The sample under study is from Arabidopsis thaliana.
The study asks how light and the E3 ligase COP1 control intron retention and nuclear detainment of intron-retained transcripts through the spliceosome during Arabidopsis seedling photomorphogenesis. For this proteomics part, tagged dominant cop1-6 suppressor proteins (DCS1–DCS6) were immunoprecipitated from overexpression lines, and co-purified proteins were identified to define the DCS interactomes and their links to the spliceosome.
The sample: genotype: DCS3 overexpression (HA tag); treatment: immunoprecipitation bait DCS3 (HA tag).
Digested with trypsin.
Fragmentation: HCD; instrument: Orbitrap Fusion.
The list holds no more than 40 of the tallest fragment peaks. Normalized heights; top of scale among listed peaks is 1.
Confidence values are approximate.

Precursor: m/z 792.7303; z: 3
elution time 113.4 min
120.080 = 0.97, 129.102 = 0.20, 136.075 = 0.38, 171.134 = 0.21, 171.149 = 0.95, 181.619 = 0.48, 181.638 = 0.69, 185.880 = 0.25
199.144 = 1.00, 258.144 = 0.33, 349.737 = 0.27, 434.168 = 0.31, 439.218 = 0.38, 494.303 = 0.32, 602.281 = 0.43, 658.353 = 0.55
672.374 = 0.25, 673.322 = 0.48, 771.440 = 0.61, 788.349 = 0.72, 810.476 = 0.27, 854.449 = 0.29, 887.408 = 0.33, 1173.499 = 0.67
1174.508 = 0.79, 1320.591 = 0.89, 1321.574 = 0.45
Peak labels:
- 439.218: y3 +YEK
- 602.281: y4 +Y
- 673.322: y5 +A
- 788.349: y6 +D
- 887.408: y7 +V
- 1173.499: y10 +GND
- 1320.591: y11 +F
- 199.144: b2 +VV
- 658.353: b7
- 771.440: b8 +L
- 129.102: y1-H2O
- 258.144: y2-H2O
- 171.149: a2
- 434.168: internal FGND
- 120.080: immonium F
- 136.075: immonium Y
- 1174.508: y10 iso1
Putative peptide: VVITGMGLVSVFGNDVDAYYEK
Reliability: 90%
Modified residues: none | Chemical formula: C108H166N24O34S | Precursor mass error: -1.2 ppm | Matched intensity: 74% | Cleavages seen: 10 of 21 | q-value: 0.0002 | Residues whose order the peaks leave open: I3-G7, V9-V11, G13-D15, Y20-K22